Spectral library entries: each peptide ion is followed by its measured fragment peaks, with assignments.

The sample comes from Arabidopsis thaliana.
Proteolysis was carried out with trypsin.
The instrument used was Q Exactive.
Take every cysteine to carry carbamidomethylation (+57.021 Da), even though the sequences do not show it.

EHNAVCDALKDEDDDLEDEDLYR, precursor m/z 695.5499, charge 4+
120.082|13; 129.103|20; 136.077|23 <immonium Y>; 159.093|11;
175.121|35 <y1+>; 199.181|9; 200.141|9; 201.124|10;
217.083|10 <int DE-CO>; 221.104|9; 227.068|9 <int DE-H2O>; 228.136|10;
245.077|16 <int DE>; 249.099|20 <b2-H2O+>; 267.110|31 <b2+>; 338.184|31 <y2+>;
360.105|11 <int DED>; 363.143|14 <b3-H2O+>; 381.153|14 <b3+>; 434.181|25 <b4-H2O+>;
451.269|41 <y3+>; 452.191|23 <b4+>; 533.249|13 <b5-H2O+>; 551.259|23 <b5+>;
566.297|52 <y4+>; 677.327|17 <y5-H2O+>; 718.258|15; 763.379|9;
808.318|9; 810.368|100 <y6+>; 831.343|16; 855.350|19 <b15-H2O++>;
855.838|13 <b15-NH3++>; 864.350|35 <b15++>; 897.359|17 <b8+>; 900.498|10;
921.401|23 <y7-H2O+>; 939.411|55 <y7+>; 1010.438|16 <b9+>; 1177.432|14
Est. probability: 99%

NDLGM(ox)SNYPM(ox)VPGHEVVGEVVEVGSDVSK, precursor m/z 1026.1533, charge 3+
129.103|19 <y1-H2O+>; 147.113|18 <y1+>; 202.083|24 <a2+>; 230.078|94 <b2+>;
234.145|21 <y2+>; 245.096|27 <int PM(ox)>; 333.216|23 <y3+>; 343.163|60 <b3+>;
400.184|31 <b4+>; 421.183|22 <int PGHE>; 466.268|23; 520.255|31 <int PGHEV>;
547.219|17 <b5+>; 592.298|81 <y6+>; 619.325|34 <int PGHEVV>; 691.369|51 <y7+>;
764.334|21 <b14-H2O++>; 820.406|44 <y8+>; 894.337|19 <b8-NH3+>; 904.444|20;
911.355|29 <b8+>; 911.969|89 <y18++>; 919.477|44 <y9+>; 920.468|19;
961.490|20 <y19++>; 962.489|23; 1018.544|26 <y10+>; 1051.548|36 <y21-CH4SO++>;
1052.533|19; 1083.548|100 <y21++>; 1147.572|20 <y11+>; 1165.069|22 <y22++>;
1204.613|83 <y12+>; 1265.603|21 <y24++>; 1266.120|32; 1303.687|50 <y13+>;
1335.638|20 <y26-CH4SO++>; 1367.630|19 <y26++>; 1402.747|23 <y14+>; 1822.926|65 <y18+>
Est. probability: 99%

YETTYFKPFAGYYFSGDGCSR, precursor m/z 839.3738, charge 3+
120.082|21 <immonium F>; 129.103|26; 136.077|100 <immonium Y>; 175.120|6 <y1+>;
185.093|4; 202.087|5; 217.134|4; 245.129|6 <y2-NH3+>;
265.120|38 <a2+>; 276.171|9 <int FK>; 283.145|9; 293.115|26 <b2+>;
299.139|4; 348.156|8; 366.169|5 <a3+>; 394.164|5 <b3+>;
477.201|7 <b4-H2O+>; 479.206|43 <y4+>; 508.257|4; 536.255|5 <int PFAGY>;
594.232|6 <y5+>; 651.256|32 <y6+>; 664.349|11; 727.855|7;
738.289|64 <y7+>; 740.286|7; 792.338|4 <y14++>; 811.418|7;
827.407|6; 885.357|53 <y8+>; 974.471|4; 1048.421|22 <y9+>;
1177.540|4; 1268.511|8 <y11+>; 1269.499|5; 1305.629|7 <b11+>;
1306.615|5; 1339.552|5 <y12+>; 1468.693|6 <b12+>; 1583.666|27 <y14+>
Est. probability: 99%